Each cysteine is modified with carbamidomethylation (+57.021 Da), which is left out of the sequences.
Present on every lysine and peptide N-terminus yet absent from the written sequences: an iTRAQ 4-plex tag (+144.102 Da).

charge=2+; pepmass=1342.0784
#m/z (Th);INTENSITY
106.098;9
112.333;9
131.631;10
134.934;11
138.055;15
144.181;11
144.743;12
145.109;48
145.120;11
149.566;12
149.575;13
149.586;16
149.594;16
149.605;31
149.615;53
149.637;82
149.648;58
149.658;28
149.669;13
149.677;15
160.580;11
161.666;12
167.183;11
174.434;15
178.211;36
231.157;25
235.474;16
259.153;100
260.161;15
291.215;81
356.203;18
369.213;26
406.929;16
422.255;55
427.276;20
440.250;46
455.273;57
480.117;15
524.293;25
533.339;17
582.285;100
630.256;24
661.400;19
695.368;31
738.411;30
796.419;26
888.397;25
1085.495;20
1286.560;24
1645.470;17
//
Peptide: NPVCGTDMNTYSNECTLCMK (very strong, 99%)
PTMs: only the fixed ones
Formula: C102[13C]6H175N29[15N]2O38S5
Theoretical neutral mass: 2682.1460 Da
Explained intensity: 46%
Backbone bonds with an ion: 11 of 19
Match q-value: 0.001
From protein: Serine protease inhibitor Kazal-type 2 (Spink2, Q8BMY7)
Location: 51-70
Taxon: Mus musculus
Measured neutral mass: 2682.142 Da
Cleavage: one end was not made by the enzyme
What each peak is: 582.29: y3, 259.15: b1, 291.22: y1, 455.27: b3, 422.26: y2, 145.11: tag ion, 695.37: y4, 796.42: y5, 231.16: a1, 888.40: b7, 630.26: internal PVCGTD, 1286.56: y9, 1085.50: y7, 427.28: a3, 356.20: b2

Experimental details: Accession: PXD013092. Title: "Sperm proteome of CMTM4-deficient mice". The specimen is from Mus musculus. Sample details: material: sperm; itraq mix: Cmtm4 knockout and wild type. Protein cleavage by trypsin. Note that the instrument was Q Exactive.